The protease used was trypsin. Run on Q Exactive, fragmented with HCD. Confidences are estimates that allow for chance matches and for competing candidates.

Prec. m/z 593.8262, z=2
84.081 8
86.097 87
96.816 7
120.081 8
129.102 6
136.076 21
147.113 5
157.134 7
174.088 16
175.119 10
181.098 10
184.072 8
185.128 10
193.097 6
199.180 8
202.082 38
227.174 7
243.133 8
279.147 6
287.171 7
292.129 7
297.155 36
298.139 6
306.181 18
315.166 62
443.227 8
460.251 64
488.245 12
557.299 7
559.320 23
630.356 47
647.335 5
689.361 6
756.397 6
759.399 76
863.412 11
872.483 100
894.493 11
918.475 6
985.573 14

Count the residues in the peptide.
The peptide is 11 residues long.

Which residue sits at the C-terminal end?
R, arginine.

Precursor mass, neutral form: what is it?
Evaluating 2 × (m/z − 1.00728) gives 1185.638 Da.

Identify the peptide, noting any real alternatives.
NSILEAVPTSR (0.99)

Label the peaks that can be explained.
imm(L/I) 86.097, a2 174.088, y1 175.119, b2-H2O 184.072, int. IL-CO 199.180, b2 202.082, int. IL 227.174, int. LE 243.133, a3 287.171, b3-H2O 297.155, b3-NH3 298.139, b3 315.166, y4-NH3 443.227, y4 460.251, b5 557.299, y5 559.320, y6 630.356, y7 759.399, y8 872.483, y9 985.573

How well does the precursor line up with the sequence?
The theoretical m/z is 593.8250, which gives an error of +2.1 ppm.